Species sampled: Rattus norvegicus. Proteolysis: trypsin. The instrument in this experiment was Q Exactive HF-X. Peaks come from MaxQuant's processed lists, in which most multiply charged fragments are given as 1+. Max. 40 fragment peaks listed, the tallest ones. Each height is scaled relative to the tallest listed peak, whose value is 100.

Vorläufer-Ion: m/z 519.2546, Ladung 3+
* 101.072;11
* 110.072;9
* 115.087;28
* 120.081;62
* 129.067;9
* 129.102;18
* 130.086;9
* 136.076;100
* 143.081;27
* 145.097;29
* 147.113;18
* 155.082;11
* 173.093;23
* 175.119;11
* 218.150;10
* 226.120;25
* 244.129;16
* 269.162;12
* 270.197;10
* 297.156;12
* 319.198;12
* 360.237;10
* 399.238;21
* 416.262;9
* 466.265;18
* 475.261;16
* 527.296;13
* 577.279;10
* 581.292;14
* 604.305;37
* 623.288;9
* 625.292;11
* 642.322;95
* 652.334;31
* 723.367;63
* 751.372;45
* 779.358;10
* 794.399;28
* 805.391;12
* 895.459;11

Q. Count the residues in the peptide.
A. The peptide is 12 residues long.

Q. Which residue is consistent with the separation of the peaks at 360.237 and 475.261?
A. The peaks are 115.024 apart, matching aspartate (D) with residue mass 115.027.

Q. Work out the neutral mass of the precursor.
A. The neutral mass is 1554.742 Da, from (m/z − 1.00728) × 3.

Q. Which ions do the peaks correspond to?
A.
mz,ion
136.076,imm. Y
642.322,b5
120.081,imm. F
751.372,y6
604.305,y5
399.238,b3
129.102,y1-H2O
147.113,y1
475.261,y4
527.296,b4
805.391,b6
625.292,b5-NH3
101.072,imm. Q
360.237,y3
270.197,b2
130.086,y1-NH3

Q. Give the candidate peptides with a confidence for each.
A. RIEQDYFEDRGK (99%)